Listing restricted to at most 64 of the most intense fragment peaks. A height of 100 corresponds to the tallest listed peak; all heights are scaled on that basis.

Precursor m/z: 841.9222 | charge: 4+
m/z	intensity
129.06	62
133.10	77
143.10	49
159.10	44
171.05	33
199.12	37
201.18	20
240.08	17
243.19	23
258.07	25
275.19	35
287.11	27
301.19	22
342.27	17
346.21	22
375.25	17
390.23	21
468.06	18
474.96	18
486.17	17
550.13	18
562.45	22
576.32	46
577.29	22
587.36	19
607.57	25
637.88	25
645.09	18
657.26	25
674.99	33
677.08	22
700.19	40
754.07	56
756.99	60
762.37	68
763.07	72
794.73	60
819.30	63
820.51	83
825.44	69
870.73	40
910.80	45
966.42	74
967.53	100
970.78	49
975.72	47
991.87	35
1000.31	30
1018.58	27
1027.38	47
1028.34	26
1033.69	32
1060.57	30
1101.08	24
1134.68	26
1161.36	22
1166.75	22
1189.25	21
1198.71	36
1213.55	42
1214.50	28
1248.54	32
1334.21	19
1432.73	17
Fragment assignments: 966.42 -> y9, 763.07 -> b21³⁺, 762.37 -> y7, 819.30 -> y8, 129.06 -> y1-H2O, 143.10 -> a2, 1027.38 -> y18²⁺, 576.32 -> y5, 910.80 -> b17²⁺, 159.10 -> immonium W, 1213.55 -> b12, 700.19 -> b7, 1198.71 -> y21²⁺, 991.87 -> y17²⁺, 275.19 -> y2, 171.05 -> b2, 1248.54 -> y22²⁺, 1214.50 -> b12+i, 657.26 -> y6-H2O or b13²⁺, 258.07 -> y2-NH3, 607.57 -> b12²⁺ or b17³⁺, 1166.75 -> y11, 577.29 -> y5+i, 390.23 -> y3, 645.09 -> b18³⁺, 550.13 -> b11²⁺, 1432.73 -> y13
Candidate: AVFTGHSAVVEDVAWHLLHESLFGSVADDQK
P(correct): 99%
Modified residues: none
Monoisotopic mass: 3363.6524 Da
Precursor error: +2.2 ppm
Intensity explained: 45%
Source protein: Histone-binding protein RBBP7 (rbbp7, Q8AVH1)
Position in protein: 220-250
Protein's organism: Xenopus laevis
Measured neutral mass: 3363.660 Da
Residues whose order the peaks leave open: A1-V2, F3-S7, A8-V9, W15-L17, H19-E20, S25-V26, A27-D28, Q30-K31

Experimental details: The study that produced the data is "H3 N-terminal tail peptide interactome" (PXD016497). Origin (species): Xenopus laevis. The sample: material: egg extract; extract: biotinylated H3.3 N-terminal tail peptide pull-down, streptavidin beads. enzyme=trypsin. Peptides were fragmented with HCD and the spectra were recorded on Orbitrap Fusion. Fragment m/z values are accurate only to about 0.5.